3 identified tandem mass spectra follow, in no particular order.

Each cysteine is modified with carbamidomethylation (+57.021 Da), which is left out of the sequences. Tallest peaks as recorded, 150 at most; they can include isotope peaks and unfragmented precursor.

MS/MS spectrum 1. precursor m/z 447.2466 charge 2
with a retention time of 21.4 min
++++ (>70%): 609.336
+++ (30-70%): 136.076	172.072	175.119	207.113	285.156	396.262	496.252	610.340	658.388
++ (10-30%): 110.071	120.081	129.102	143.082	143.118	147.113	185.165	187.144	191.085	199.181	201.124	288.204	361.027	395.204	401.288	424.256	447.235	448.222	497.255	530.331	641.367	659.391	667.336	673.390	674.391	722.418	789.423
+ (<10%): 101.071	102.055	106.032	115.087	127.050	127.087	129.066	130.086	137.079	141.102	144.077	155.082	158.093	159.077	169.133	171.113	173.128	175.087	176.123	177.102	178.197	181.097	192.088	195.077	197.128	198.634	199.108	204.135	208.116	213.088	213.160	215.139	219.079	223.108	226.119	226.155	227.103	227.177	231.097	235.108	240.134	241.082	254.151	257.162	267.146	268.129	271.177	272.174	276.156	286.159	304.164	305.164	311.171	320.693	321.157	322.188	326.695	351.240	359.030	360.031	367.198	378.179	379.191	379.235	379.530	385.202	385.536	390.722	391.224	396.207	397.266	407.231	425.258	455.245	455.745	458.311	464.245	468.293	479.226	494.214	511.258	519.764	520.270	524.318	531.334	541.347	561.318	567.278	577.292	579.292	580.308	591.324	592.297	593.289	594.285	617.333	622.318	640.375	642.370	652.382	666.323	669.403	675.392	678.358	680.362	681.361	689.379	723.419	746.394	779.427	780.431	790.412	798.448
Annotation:
175.119 → y(1) +R
395.204 → y(3) +GY
496.252 → y(4) +T
609.336 → y(5) +L
722.418 → y(6) +I
172.072 → b(2) +NG
285.156 → b(3) +I
158.093 → y(1)-NH3
321.157 → y(2)-NH3
378.179 → y(3)-NH3
479.226 → y(4)-NH3
591.324 → y(5)-H2O
267.146 → b(3)-H2O
268.129 → b(3)-NH3
144.077 → a(2)
257.162 → a(3)
136.076 → immonium Y
137.079 → immonium Y+i
176.123 → y(1)+i
286.159 → b(3)+i
396.207 → y(3)+i
497.255 → y(4)+i
610.340 → y(5)+i
723.419 → y(6)+i
Candidate peptides:
#1 NGILTGYR (prob. 0.99)

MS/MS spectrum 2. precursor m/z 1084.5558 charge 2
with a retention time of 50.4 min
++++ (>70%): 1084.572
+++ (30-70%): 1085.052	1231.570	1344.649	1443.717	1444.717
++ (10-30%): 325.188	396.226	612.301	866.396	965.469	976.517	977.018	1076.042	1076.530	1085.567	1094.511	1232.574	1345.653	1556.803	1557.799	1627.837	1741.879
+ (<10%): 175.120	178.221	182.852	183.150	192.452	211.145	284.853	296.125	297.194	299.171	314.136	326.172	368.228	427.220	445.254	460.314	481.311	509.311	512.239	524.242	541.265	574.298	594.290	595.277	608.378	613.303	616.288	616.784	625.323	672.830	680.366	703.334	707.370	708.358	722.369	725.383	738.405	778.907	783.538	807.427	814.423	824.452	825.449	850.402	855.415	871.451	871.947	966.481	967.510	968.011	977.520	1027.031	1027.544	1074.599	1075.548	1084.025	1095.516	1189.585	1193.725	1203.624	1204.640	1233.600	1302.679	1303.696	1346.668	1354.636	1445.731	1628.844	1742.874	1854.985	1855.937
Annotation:
175.120 → y(1) +R
445.254 → y(5)
574.298 → y(6) +E
703.334 → y(7) +E
866.396 → y(8) +Y
965.469 → y(9) +V
1094.511 → y(10) +E
1231.570 → y(11) +H
616.288 → y(11)^2
1344.649 → y(12) +I
672.830 → y(12)^2
1443.717 → y(13) +V
722.369 → y(13)^2
1556.803 → y(14) +I
778.907 → y(14)^2
1627.837 → y(15) +A
814.423 → y(15)^2
1741.879 → y(16) +N
871.451 → y(16)^2
1854.985 → y(17) +L
976.517 → y(18)^2 +P
1027.031 → y(19)^2 +T
314.136 → b(3) +DTP
427.220 → b(4) +L
541.265 → b(5) +N
612.301 → b(6) +A
725.383 → b(7) +I
824.452 → b(8) +V
1074.599 → b(10) +IH
1203.624 → b(11) +E
1302.679 → b(12) +V
967.510 → y(18)-H2O^2
296.125 → b(3)-H2O
524.242 → b(5)-NH3
594.290 → b(6)-H2O
595.277 → b(6)-NH3
707.370 → b(7)-H2O
708.358 → b(7)-NH3
807.427 → b(8)-NH3
1075.548 → precursor-H2O^2
1076.042 → precursor-NH3^2
183.150 → int. PL-CO
211.145 → int. PL
299.171 → int. LNA
325.188 → int. PLN
396.226 → int. PLNA
509.311 → int. PLNAI
608.378 → int. PLNAIV
613.303 → b(6)+i
616.784 → y(11)^2+i
825.449 → b(8)+i
871.947 → y(16)^2+i
966.481 → y(9)+i
968.011 → y(18)-H2O^2+i
977.018 → y(18)^2+i
977.520 → y(18)^2+2i
1095.516 → y(10)+i
1232.574 → y(11)+i
1345.653 → y(12)+i
1346.668 → y(12)+2i
1444.717 → y(13)+i
1445.731 → y(13)+2i
1557.799 → y(14)+i
1628.844 → y(15)+i
1742.874 → y(16)+i
Candidate peptides:
#1 DTPLNAIVIHEVYEEGAAAR (prob. 0.99)

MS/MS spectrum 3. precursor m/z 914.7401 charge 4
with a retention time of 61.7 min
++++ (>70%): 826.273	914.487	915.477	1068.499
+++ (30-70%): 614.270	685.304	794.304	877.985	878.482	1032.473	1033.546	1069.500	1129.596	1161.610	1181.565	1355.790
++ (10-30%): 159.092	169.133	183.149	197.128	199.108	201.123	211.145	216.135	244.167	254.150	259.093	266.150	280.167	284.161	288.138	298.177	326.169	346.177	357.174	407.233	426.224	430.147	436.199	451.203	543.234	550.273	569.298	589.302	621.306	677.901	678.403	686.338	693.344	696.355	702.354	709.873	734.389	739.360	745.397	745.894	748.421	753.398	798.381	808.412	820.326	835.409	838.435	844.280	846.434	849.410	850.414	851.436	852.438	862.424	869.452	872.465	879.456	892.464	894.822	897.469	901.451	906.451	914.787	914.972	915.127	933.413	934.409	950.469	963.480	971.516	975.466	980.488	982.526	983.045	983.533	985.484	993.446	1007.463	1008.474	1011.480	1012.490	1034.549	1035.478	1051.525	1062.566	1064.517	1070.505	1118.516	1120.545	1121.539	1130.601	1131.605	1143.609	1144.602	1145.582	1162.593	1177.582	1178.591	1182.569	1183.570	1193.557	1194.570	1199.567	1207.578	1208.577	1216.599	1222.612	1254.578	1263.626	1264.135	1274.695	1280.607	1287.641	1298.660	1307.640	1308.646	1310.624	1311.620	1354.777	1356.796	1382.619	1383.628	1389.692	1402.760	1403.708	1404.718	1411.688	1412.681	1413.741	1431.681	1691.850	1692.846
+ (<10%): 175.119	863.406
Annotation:
748.421 → y(7)
1033.546 → y(10) +GDI
1161.610 → y(11) +Q
1274.695 → y(12) +I
1402.760 → y(13) +Q
877.985 → y(17)^2
983.045 → y(19)^2 +PL
1143.609 → y(34)^3
892.464 → b(10)
1062.566 → b(12) +AV
1177.582 → b(13) +D
589.302 → b(13)^2
709.873 → b(15)^2 +LQ
745.397 → b(16)^2 +A
1691.850 → b(18) +MA
846.434 → b(18)^2
201.123 → y(2)-NH3
745.894 → b(16)^2+i
878.482 → y(17)^2+i
1034.549 → y(10)+i
1178.591 → b(13)+i
1692.846 → b(18)+i
Candidate peptides:
#1 IGGQGSGHVVAVDLQAMAPLPGVVQIQGDITQLSTAK (prob. 0.90)

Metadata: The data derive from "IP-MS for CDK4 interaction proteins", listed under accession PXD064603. Biological source: Homo sapiens. Flag immunoprecipitation-mass spectrometry was used to find proteins that interact with CDK4, seeking deubiquitinases that control CDK4 stability. HEK-293T cells were transfected with Flag-tagged CDK4 or an empty Flag vector and the anti-Flag pull-downs were compared. Sample conditions: strain: HEK-293T; material: cells; genotype: Flag empty vector; treatment: anti-Flag immunoprecipitation; time: 48 h after transfection; extract: Flag M2-agarose pull-down, SDS-PAGE. Cleavage enzyme: trypsin. Fragmentation was carried out by HCD, with Orbitrap Fusion Lumos as the instrument.